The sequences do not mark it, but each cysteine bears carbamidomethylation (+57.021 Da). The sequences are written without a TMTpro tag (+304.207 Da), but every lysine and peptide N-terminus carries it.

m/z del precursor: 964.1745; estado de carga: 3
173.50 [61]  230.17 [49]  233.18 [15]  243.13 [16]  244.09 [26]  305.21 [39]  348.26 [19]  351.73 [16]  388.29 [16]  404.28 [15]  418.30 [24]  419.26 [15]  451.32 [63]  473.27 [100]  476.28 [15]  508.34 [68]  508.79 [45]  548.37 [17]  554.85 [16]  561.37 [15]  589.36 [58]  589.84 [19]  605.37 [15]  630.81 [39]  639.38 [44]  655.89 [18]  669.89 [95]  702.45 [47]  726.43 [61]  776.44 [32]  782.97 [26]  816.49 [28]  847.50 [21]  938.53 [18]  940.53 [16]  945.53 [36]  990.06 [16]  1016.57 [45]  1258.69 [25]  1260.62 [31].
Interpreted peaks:
- y1, 451.32
- y2, 508.34
- y3, 639.38
- y4, 776.44
- y8, 1260.62
- y8^2+, 630.81
- b1, 419.26
- b2, 476.28
- b3, 589.36
- b4, 702.45
- b5, 816.49
- b6, 945.53
- b7, 1016.57
- b9, 1258.69
- a3, 561.37
- int(LE), 243.13
- int(NE), 244.09
- intact tag, 305.21
Suggested sequence: NGLLNEALELTGTPEEEHMGK 0.99
PTMs: only the fixed ones
Formula: C112[13C]14H206N28[15N]4O42S
Monoisotopic mass: 2889.5039 Da
Mass error: -0.8 ppm
Share of listed intensity explained: 48%
Bonds covered: 13 of 20
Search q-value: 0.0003
Taxon: Rattus norvegicus
Precursor neutral mass: 2889.502 Da

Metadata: The sample derives from Rattus norvegicus. Recorded for this sample: material: whole brain. The digesting enzyme was trypsin. Instrument and fragmentation method: Orbitrap Fusion, HCD.